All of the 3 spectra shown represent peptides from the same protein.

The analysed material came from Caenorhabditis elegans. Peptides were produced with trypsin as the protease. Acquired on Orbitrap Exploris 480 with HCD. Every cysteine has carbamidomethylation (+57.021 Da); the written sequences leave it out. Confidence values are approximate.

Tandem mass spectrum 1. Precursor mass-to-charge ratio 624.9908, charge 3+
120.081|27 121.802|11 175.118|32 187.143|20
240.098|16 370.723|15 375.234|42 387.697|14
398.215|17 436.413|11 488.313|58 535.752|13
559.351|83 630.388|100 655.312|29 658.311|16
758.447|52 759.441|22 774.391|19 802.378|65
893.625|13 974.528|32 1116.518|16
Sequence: IFHEQFPSEQAALTVR
Confidence: 99%
Fragment matches: 120.081 [immonium F] | 175.118 [y1] | 370.723 [y7-H2O(2+)] | 375.234 [y3] | 398.215 [b3] | 488.313 [y4] | 559.351 [y5] | 630.388 [y6] | 655.312 [b5] | 758.447 [y7] | 774.391 [a6] | 802.378 [b6] | 974.528 [y9]

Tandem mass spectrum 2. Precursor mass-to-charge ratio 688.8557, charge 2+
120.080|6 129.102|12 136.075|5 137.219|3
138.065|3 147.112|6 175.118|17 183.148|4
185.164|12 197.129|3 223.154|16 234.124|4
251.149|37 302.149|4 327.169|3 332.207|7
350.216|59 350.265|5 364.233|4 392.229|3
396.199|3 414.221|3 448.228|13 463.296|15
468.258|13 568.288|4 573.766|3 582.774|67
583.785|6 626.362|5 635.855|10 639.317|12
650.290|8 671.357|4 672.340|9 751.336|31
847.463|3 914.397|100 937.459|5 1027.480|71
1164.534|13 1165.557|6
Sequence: VLHLYTSDCLR
Confidence: 99%
Fragment matches: 136.075 [immonium Y] | 175.118 [y1] | 185.164 [a2] | 223.154 [int LH-CO] | 251.149 [int LH] | 332.207 [b3-H2O] | 350.216 [b3] | 364.233 [int LHL] | 448.228 [y3] | 463.296 [b4] | 573.766 [y9-H2O(2+)] | 582.774 [y9(2+)] | 626.362 [b5] | 639.317 [y10(2+)] | 650.290 [y5] | 751.336 [y6] | 914.397 [y7] | 1027.480 [y8] | 1164.534 [y9]

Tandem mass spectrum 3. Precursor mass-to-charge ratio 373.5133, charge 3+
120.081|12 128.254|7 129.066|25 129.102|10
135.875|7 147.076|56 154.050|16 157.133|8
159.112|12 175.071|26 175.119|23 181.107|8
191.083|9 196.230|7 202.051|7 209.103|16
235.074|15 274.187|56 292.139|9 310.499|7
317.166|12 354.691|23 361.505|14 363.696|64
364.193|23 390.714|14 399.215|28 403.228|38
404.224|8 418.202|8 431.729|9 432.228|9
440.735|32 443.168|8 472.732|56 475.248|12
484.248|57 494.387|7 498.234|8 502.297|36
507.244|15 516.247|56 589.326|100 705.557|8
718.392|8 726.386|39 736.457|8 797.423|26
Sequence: SSM[+15.9949]AHSVEVR
Confidence: 99%
Fragment matches: 147.076 [a2] | 175.071 [b2] | 175.119 [y1] | 181.107 [int AH-CO] | 209.103 [int AH] | 235.074 [int SM[+15.9949]] | 274.187 [y2] | 354.691 [y6-H2O(2+)] | 363.696 [y6(2+)] | 399.215 [y7(2+)] | 403.228 [y3] | 440.735 [y8-CH4SO(2+)] | 443.168 [int SM[+15.9949]AH] | 472.732 [y8(2+)] | 484.248 [y9-CH4SO(2+)] | 502.297 [y4] | 507.244 [y9-H2O(2+)] | 516.247 [y9(2+)] | 589.326 [y5] | 726.386 [y6] | 797.423 [y7]

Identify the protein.
Asparagine synthetase [glutamine-hydrolyzing] (asns-2, Q21463).

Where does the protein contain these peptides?
VLHLYTSDCLR (371-381), SSMAHSVEVR (385-394), IFHEQFPSEQAALTVR (502-517).

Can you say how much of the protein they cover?
Coverage = 37/567 residues = 7%.